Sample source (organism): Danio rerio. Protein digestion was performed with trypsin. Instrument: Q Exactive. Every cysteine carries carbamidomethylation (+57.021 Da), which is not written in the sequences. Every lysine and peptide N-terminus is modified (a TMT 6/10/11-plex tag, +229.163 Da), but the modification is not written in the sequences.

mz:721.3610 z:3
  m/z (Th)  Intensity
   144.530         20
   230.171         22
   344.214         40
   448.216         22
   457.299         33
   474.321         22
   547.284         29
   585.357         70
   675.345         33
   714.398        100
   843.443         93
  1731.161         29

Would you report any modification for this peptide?
Modifications to report: none.

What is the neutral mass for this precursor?
2161.061 Da = 3 × (m/z − 1.00728).

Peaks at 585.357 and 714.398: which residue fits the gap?
A residue mass of 129.043, that of glutamate (E), matches the observed gap of 129.041.

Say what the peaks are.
{"230.171": "whole tag", "344.214": "b1+", "448.216": "y4+", "457.299": "b2+", "547.284": "y5+", "585.357": "b3+", "675.345": "y6+", "714.398": "b4+", "843.443": "b5+"}

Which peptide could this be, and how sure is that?
NLQEEISDLTDQVSEGR - 99%

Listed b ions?
b1, b2, b3, b4 and b5.

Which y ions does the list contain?
y4, y5 and y6.

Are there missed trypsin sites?
None.